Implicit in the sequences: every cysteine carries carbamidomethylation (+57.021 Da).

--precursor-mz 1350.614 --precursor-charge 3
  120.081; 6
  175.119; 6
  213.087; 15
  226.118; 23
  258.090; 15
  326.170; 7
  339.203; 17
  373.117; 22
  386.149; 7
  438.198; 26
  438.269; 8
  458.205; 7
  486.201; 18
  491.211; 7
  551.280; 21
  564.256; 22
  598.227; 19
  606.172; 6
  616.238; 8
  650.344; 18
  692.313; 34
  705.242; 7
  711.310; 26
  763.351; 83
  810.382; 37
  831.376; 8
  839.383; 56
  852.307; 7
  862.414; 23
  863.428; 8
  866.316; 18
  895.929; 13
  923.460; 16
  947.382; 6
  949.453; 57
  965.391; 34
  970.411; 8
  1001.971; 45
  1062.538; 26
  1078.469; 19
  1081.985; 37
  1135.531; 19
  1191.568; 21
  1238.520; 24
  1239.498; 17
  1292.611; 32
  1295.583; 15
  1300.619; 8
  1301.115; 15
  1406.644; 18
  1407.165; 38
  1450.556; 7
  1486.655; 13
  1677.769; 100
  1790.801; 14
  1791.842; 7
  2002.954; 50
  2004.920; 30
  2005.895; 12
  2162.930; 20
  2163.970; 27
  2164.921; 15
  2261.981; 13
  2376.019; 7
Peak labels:
ion	m/z
imm(F)	120.08
y1	175.12
int PD	213.09
int PQ	226.12
int CP	258.09
int PDL	326.17
int PQI	339.20
int CPD	373.12
int PCQ	386.15
int PDPQ	438.20
int PQIV	438.27
int LCPD	486.20
b4	491.21
int PDPQI	551.28
y4	564.26
int PCQTE	616.24
y5	692.31
int PDLPCQ	711.31
y6	763.35
y14^2+	839.38
y7	862.41
b7	866.32
y15^2+	895.93
b8-H2O	947.38
y8	949.45
b8	965.39
y17^2+	1001.97
y9	1062.54
b9	1078.47
y18^2+	1081.99
y10	1191.57
b10	1238.52
y11	1292.61
y22^2+	1300.62
y22^2+ isotope	1301.12
y24^2+	1406.64
y25^2+	1486.66
y14	1677.77
y17	2002.95
y18	2162.93
Top candidate: FIDDMEDVLCPDPQIVCPDLPCQTELSVAQCTQR
Conf.: confident, 99%
Modified residues: only the fixed ones
Elemental formula: C169H269N45O60S5
Explained intensity: 74%
From protein: Collagen alpha-2(VI) chain (COL6A2, P12110)
Organism: Homo sapiens
Residues the ladder does not order: F1-D4, M5-D7, P11-D12, P13-V16, P18-D19, P21-Q23, C31-Q33

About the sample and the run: Organism: Homo sapiens. Conditions of this sample: fraction: 07. For digestion, trypsin was used. Note that fragmentation was by HCD.